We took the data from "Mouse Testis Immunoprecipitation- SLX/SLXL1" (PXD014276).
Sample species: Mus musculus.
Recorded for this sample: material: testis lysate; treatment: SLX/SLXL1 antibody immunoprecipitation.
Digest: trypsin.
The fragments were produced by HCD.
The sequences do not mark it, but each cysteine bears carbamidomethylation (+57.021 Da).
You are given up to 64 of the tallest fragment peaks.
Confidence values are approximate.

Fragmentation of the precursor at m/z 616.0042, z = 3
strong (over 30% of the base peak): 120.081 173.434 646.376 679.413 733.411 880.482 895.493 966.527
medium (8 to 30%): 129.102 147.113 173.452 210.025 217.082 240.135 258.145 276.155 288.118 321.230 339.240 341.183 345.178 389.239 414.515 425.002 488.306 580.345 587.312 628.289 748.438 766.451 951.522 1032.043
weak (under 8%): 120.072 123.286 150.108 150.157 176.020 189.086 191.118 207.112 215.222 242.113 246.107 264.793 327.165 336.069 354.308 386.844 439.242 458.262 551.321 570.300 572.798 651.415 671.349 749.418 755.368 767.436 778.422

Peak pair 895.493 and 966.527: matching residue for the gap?
Between the peaks lies a gap of 71.034, matching alanine (A), for which the residue mass is 71.037.

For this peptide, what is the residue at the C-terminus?
Lysine, K.

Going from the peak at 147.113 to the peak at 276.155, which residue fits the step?
The gap equals 129.042 and corresponds to glutamate (E), which has a residue mass of 129.043.

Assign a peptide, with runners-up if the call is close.
KPLPSGVSEAFSGTVIEK
How sure: 0.99

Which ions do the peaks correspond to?
147.113 → y1
276.155 → y2
389.239 → y3
488.306 → y4
646.376 → y6
733.411 → y7
880.482 → y8
951.522 → y9
339.240 → b3
580.345 → b6
679.413 → b7
766.451 → b8
895.493 → b9
966.527 → b10
129.102 → y1-H2O
258.145 → y2-H2O
321.230 → b3-H2O
748.438 → b8-H2O
749.418 → b8-NH3
439.242 → b9-H2O²⁺
651.415 → a7
189.086 → internal-SE-CO
217.082 → internal-SE
242.113 → internal-PSG
246.107 → internal-SGT
288.118 → internal-SEA
341.183 → internal-PSGV
345.178 → internal-SGTV
551.321 → internal-PLPSGV
120.081 → imm. F

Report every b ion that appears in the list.
b3, b6, b7, b8, b9 and b10.